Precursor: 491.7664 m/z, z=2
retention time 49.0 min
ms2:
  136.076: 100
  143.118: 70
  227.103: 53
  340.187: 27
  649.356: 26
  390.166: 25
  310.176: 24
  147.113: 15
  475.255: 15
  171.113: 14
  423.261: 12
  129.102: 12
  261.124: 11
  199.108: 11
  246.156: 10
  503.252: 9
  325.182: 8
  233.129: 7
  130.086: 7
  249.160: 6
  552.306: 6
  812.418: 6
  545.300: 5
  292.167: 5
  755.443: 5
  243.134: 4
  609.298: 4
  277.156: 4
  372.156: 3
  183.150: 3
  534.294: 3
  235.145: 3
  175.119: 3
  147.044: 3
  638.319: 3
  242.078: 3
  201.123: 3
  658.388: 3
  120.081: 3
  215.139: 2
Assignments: 147.113 y1; 310.176 y2; 423.261 y3; 552.306 y4; 649.356 y5; 325.182 y5^2+; 812.418 y6; 171.113 b2; 129.102 y1-H2O; 130.086 y1-NH3; 292.167 y2-H2O; 534.294 y4-H2O; 143.118 a2; 199.108 internal PE-CO; 215.139 internal EI-CO; 227.103 internal PE; 233.129 internal YP-CO; 243.134 internal EI; 249.160 internal IY-CO; 261.124 internal YP; 277.156 internal IY; 340.187 internal PEI; 372.156 internal YPE-H2O; 390.166 internal YPE; 503.252 internal YPEI; 136.076 Y immonium
Assignment: AVYPEIYK 0.99
Modifications: none
Theoretical neutral mass: 981.5171 Da
Mass error: +1.1 ppm
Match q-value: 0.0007
Protein match: Iron compound ABC transporter, periplasmic iron compound-binding protein, putative (TDE_2234, Q73KI4)
Precursor neutral mass: 981.518 Da
Order taken from the database: A1-V2

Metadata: Sample: Treponema denticola ATCC 35405. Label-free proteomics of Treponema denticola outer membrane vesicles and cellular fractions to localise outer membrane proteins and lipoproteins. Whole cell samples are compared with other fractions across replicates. Recorded for this sample: strain: ATCC 35405. Peptides were produced with trypsin as the protease. Acquired on Q Exactive with HCD.